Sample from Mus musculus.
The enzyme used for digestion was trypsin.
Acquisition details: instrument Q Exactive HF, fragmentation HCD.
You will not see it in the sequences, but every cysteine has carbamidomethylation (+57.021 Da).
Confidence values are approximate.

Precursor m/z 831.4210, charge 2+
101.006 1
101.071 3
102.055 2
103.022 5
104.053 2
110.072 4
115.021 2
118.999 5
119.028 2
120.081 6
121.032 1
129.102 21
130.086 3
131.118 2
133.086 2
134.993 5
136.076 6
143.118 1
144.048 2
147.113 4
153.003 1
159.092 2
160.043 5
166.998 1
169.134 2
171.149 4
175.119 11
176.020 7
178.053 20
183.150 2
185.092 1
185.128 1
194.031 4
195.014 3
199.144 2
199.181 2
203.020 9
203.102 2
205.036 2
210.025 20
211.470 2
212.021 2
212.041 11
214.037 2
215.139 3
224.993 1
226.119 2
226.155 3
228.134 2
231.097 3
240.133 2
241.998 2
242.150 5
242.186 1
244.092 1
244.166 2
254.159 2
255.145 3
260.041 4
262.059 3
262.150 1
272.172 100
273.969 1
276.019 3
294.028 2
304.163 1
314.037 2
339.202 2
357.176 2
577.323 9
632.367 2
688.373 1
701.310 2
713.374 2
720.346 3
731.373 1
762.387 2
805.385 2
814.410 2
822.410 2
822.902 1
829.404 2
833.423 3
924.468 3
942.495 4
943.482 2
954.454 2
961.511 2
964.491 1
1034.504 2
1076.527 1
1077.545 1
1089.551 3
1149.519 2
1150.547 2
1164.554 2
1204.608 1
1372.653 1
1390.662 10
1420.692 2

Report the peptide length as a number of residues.
Number of residues: 13.

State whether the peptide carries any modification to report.
No, none.

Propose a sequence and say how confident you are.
{"LQDTQDKLFWDPR": "99%"}

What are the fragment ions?
immonium Q 101.07 | immonium F 120.08 | immonium W 159.09 | y1 175.12 | b2 242.15 | y2-H2O 254.16 | y2-NH3 255.15 | y2 272.17 | b3 357.18 | b6 701.31 | y5 720.35 | prec-H2O^2 822.41 | prec-NH3^2 822.90 | b7 829.40 | y6 833.42 | b8-H2O 924.47 | b8 942.50 | b9 1089.55 | y9 1204.61 | b11-H2O 1372.65 | b11 1390.66 | y11 1420.69

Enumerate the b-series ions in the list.
b2, b3, b6, b7, b8, b9 and b11.